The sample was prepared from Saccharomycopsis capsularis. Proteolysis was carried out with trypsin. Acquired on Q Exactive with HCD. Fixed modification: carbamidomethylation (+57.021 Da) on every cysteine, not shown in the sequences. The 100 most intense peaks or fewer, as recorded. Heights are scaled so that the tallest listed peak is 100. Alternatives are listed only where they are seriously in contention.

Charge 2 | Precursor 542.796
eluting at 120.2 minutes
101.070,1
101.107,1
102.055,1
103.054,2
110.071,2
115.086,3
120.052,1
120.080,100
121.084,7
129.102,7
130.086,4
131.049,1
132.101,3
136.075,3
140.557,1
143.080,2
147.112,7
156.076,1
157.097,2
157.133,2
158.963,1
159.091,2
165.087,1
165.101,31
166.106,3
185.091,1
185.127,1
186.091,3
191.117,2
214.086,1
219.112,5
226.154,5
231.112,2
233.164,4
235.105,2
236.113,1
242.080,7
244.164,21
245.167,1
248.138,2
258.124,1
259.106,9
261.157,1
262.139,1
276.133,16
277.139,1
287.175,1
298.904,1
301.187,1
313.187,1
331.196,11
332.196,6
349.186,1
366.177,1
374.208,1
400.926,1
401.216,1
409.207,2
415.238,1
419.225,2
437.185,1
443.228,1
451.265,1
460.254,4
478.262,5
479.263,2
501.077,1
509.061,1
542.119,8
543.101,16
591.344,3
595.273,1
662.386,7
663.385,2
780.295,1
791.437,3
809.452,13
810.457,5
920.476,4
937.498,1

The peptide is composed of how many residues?
9 residues in total.

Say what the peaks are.
immonium F at 120.080 | y2 at 244.164 | b2 at 276.133 | y7 at 809.452 | y3 at 331.196 | b2-NH3 at 259.106 | y1 at 147.112 | y6 at 662.386 | immonium F isotope at 121.084 | y1-H2O at 129.102 | FAL internal at 332.196 | y7 isotope at 810.457 | y4 at 478.262 | y2-H2O at 226.154 | FA internal at 219.112 | LF-CO internal at 233.164 | y4-H2O at 460.254 | y1-NH3 at 130.086 | y5 at 591.344 | y7-H2O at 791.437 | FA-CO internal at 191.117 | FS internal at 235.105 | SP-CO internal at 157.097 | y6 isotope at 663.385 | a2 at 248.138 | FALF internal at 479.263 | ALFS internal at 419.225 | AL-CO internal at 157.133 | SP internal at 185.091 | b2 isotope at 277.139 | LF internal at 261.157 | AL internal at 185.127 | y5-H2O²⁺ at 287.175 | y2 isotope at 245.167 | y8 at 937.498 | b2-H2O at 258.124 | y3-H2O at 313.187 | immonium Q at 101.070 | immonium K at 101.107

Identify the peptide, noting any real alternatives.
FQFALFSPK (prob. 99%)

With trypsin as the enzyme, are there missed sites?
Missed sites: 0.

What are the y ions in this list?
y1, y2, y3, y4, y5, y6, y7 and y8.

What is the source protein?
PH domain-containing protein (DASC09_013810, A0AAV5QH74, Saccharomycopsis crataegensis), residues 93 to 101.